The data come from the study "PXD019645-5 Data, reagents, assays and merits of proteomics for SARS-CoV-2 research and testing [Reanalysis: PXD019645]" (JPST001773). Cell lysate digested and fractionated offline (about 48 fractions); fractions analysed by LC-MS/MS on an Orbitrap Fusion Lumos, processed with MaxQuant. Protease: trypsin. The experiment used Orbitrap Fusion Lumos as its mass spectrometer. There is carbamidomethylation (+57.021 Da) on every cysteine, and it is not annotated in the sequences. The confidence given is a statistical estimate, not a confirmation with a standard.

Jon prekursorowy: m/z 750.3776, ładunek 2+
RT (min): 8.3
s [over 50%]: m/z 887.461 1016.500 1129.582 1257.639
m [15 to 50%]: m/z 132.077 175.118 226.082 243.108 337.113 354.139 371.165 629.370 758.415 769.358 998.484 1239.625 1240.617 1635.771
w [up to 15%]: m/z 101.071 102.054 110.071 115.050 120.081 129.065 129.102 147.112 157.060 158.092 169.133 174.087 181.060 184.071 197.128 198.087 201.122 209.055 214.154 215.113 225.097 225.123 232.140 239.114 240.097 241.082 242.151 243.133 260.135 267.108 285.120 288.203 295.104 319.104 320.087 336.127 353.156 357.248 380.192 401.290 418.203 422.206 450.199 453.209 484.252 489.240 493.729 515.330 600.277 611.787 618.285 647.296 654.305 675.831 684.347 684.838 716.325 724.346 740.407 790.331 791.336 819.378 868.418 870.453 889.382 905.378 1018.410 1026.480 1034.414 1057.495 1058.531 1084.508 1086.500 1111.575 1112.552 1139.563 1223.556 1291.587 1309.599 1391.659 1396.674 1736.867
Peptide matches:
#1 NQQLEEENNLLR	confident
Elemental formula: C61H102N20O24
Theoretical neutral mass: 1498.7376 Da
Precursor error: +2.0 ppm
Bonds covered: 10 of 11
Observed mass: 1498.741 Da
Ions assigned: 101.07 imm Q | 102.05 imm E | 158.09 y1-NH3+ | 175.12 y1+ | 214.15 int QL-CO | 215.11 a2+ | 225.10 b2-H2O+ | 225.12 int LE-H2O | 226.08 b2-NH3+ | 242.15 int QL | 243.11 b2+ | 243.13 int LE | 288.20 y2+ | 353.16 b3-H2O+ | 354.14 b3-NH3+ | 371.17 b3+ | 401.29 y3+ | 484.25 b4+ | 515.33 y4+ | 629.37 y5+ | 684.35 y11-H2O++ | 684.84 y11-NH3++ | 740.41 y6-H2O+ | 758.42 y6+ | 887.46 y7+ | 998.48 y8-H2O+ | 1016.50 y8+ | 1111.58 y9-H2O+ | 1112.55 y9-NH3+ | 1129.58 y9+ | 1239.63 y10-H2O+ | 1240.62 y10-NH3+ | 1257.64 y10+